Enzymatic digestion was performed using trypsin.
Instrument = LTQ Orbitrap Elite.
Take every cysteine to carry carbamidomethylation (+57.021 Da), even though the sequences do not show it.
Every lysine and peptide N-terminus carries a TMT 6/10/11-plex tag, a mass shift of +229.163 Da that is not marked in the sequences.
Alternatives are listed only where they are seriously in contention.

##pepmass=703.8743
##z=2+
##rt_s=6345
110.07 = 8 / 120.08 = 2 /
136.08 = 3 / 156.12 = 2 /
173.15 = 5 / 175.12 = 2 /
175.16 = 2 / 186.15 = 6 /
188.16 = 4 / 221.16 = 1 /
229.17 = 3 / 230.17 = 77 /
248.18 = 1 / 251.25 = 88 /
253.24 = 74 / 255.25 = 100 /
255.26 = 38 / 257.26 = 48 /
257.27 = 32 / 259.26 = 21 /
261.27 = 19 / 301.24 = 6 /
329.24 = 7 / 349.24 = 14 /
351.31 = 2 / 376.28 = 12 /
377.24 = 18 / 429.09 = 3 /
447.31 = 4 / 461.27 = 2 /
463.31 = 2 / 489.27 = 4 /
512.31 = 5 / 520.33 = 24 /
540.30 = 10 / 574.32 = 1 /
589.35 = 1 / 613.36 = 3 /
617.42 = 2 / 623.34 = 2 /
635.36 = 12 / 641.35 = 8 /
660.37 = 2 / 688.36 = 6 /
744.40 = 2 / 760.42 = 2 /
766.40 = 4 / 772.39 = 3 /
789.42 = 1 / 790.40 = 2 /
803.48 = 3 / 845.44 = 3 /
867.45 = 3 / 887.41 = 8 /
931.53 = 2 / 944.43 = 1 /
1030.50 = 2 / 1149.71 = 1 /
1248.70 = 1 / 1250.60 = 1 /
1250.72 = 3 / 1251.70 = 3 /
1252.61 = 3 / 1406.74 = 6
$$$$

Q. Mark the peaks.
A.
| m/z | ion |
|---|---|
| 120.08 | F immonium |
| 136.08 | Y immonium |
| 230.17 | cleaved tag |
| 349.24 | a1 |
| 376.28 | y1 |
| 377.24 | b1 |
| 463.31 | y2 |
| 512.31 | a2 |
| 520.33 | y3 |
| 540.30 | b2 |
| 613.36 | a3 |
| 623.34 | b3-H2O |
| 635.36 | y4 |
| 641.35 | b3 |
| 744.40 | a4 |
| 766.40 | y5 |
| 772.39 | b4 |
| 867.45 | y6 |
| 887.41 | b5 |
| 944.43 | b6 |
| 1030.50 | y7 |
| 1406.74 | precursor |

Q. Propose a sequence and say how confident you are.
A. FYTMN(+0.98)GSK
Match probability: 99%

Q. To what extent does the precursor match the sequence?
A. m/z calculated: 703.8731. Resulting error: +1.6 ppm.